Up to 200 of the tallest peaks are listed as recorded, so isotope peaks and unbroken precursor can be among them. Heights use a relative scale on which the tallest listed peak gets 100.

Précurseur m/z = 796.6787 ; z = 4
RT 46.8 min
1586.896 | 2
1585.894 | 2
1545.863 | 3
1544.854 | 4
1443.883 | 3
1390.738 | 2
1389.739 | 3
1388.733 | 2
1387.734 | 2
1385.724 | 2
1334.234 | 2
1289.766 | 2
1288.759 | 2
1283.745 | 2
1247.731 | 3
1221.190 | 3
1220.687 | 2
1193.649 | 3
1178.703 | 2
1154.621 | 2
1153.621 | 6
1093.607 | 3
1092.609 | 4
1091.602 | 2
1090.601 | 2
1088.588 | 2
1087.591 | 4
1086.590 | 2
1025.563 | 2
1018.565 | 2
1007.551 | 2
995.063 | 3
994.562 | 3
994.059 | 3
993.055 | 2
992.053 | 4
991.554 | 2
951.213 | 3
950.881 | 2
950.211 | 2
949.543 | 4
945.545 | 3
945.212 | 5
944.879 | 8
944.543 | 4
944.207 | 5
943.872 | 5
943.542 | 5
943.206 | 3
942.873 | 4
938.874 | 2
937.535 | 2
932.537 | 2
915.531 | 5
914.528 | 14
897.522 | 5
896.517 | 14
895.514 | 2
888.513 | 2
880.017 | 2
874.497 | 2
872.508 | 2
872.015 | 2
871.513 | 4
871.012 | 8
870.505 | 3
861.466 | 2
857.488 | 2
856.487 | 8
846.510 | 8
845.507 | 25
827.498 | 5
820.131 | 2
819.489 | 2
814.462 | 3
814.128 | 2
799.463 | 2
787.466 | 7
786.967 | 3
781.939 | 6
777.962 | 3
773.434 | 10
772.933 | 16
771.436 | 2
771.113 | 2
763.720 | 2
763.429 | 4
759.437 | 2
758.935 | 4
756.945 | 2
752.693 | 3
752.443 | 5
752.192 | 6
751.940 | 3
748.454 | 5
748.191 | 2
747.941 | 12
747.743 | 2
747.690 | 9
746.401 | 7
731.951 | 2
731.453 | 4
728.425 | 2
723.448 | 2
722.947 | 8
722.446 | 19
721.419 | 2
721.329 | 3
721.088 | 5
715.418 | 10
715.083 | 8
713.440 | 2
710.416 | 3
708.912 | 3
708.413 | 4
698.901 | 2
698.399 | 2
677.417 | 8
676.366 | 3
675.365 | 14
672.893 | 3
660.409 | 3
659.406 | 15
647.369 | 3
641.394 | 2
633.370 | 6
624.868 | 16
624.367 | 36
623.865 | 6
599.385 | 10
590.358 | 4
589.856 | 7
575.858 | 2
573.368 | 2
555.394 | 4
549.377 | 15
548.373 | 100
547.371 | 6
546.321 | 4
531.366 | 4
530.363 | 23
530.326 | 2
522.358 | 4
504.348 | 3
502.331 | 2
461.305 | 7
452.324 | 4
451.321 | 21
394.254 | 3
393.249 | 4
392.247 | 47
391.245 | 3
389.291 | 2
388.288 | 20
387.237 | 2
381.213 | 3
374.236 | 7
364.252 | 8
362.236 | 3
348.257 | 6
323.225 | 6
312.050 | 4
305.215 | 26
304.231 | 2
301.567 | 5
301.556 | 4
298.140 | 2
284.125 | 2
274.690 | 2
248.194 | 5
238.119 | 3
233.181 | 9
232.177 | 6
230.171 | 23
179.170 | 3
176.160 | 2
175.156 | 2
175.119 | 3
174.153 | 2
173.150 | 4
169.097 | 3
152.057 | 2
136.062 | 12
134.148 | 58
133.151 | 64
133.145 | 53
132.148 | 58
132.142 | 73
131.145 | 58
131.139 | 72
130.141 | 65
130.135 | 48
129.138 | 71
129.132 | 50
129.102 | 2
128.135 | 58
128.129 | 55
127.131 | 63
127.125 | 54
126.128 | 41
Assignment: (+304.21)-SPGEAK(+304.21)S(+79.97)PAEPK(+304.21)S(+79.97)PAEPK(+304.21)
ID confidence: 0.99
Mods: a TMTpro tag on the N-terminus, a TMTpro tag on K6, phosphorylation on S7, a TMTpro tag on K12, phosphorylation on S13 and a TMTpro tag on K18; Precursor error: +2.7 ppm; Intensity explained: 75%; Backbone bonds with an ion: 12 of 17; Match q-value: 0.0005; Measured neutral mass: 3182.686 Da
Fragment ions: y_1 at 451.32, y_2 at 548.37, y_2(2+) at 274.69, y_3 at 677.42, y_4 at 748.45, y_5 at 845.51, y_8(2+) at 771.44, b_1 at 392.25, b_3 at 546.32, b_4 at 675.37, b_5 at 746.40, b_6 at 1178.70, b_6(2+) at 589.86, b_12(2+) at 1086.59, y_2-18 at 530.36, y_3-18 at 659.41, y_5-18 at 827.50, y_6-98 at 914.53, y_8-98 at 1443.88, y_8-98(2+) at 722.45, y_9-98(2+) at 786.97, y_11-98(2+) at 871.01, y_17-18(2+) at 1387.73, b_7-98 at 1247.73, b_7-98(2+) at 624.37, b_8-98(2+) at 672.89, b_9-98(2+) at 708.41, b_10-98 at 1544.85, b_10-98(2+) at 772.93, a_1 at 364.25, a_2 at 461.31, a_4 at 647.37, internal PA at 169.10, internal PGE at 284.13, internal PAE at 298.14, internal AK(+304.21) at 504.35, internal PGEAK(+304.21) at 787.47, tag ion at 305.22, reporter ion at 126.13, reporter ion at 127.13, reporter ion at 127.13, reporter ion at 128.13, reporter ion at 128.14, reporter ion at 129.13, reporter ion at 129.14, reporter ion at 130.14, reporter ion at 130.14, reporter ion at 131.14, reporter ion at 131.15, reporter ion at 132.14, reporter ion at 132.15, reporter ion at 133.15, reporter ion at 133.15, reporter ion at 134.15, b_1 iso1 at 393.25, b_1 iso2 at 394.25, y_1 iso1 at 452.32, y_2-18 iso1 at 531.37, y_2 iso1 at 549.38, b_6(2+) iso1 at 590.36, b_7-98(2+) iso1 at 624.87, y_3-18 iso1 at 660.41, b_4 iso1 at 676.37, b_9-98(2+) iso1 at 708.91, y_8-98(2+) iso1 at 722.95, y_8-98(2+) iso2 at 723.45, b_10-98(2+) iso1 at 773.43, y_5 iso1 at 846.51, y_11-98(2+) iso1 at 871.51, y_11-98(2+) iso2 at 872.02, y_6-98 iso1 at 915.53, b_10-98 iso1 at 1545.86

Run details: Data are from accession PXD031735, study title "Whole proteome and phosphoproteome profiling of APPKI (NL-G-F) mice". Sample origin: Mus musculus. Brain proteome and phosphoproteome of APP knock-in (NL-G-F) mice were profiled with TMT labelling and compared with wild type controls to understand molecular changes in amyloid pathology. Proteins were proteolysed with trypsin. Measured on Q Exactive HF (HCD).